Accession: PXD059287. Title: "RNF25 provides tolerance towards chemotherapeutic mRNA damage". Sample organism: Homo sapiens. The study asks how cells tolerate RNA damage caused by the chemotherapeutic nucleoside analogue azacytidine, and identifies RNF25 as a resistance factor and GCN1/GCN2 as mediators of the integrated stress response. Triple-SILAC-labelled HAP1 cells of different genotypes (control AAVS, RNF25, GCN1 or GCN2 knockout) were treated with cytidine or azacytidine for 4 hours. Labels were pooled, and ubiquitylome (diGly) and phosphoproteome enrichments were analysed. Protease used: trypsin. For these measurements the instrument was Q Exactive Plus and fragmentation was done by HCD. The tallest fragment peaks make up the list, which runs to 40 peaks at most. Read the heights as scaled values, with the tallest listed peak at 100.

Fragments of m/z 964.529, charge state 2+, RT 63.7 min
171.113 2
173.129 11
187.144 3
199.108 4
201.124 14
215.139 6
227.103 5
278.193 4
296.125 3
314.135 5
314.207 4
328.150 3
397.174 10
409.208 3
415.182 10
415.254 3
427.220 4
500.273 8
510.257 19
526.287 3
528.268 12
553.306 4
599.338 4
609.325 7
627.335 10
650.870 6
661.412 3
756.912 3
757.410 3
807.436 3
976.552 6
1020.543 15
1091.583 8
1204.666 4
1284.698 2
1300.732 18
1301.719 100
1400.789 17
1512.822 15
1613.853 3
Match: TPESIVPIAPELQPSTSR(+6)
Estimated probability: 0.99
Modifications: a heavy SILAC label on R18
Theoretical neutral mass: 1927.0358 Da
Explained intensity: 78%
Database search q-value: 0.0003
Protein match: Mediator of DNA damage checkpoint protein 1 (MDC1, Q14676)
Measured neutral mass: 1927.043 Da
Annotated peaks:
- 1301.719: y12
- 510.257: b5-18
- 1400.789: y13
- 1020.543: y9
- 201.124: internal SI
- 528.268: b5
- 173.129: internal SI-28
- 415.182: b4
- 627.335: b6
- 397.174: b4-18
- 500.273: a5
- 1091.583: y10
- 609.325: b6-18
- 314.135: internal PES
- 227.103: internal PE
- 427.220: internal PESI
- 199.108: b2
- 599.338: a6
- 553.306: y5
- 1204.666: y11
- 328.150: b3
- 526.287: internal PESIV
- 296.125: internal PES-18
- 1284.698: y12-17
- 171.113: a2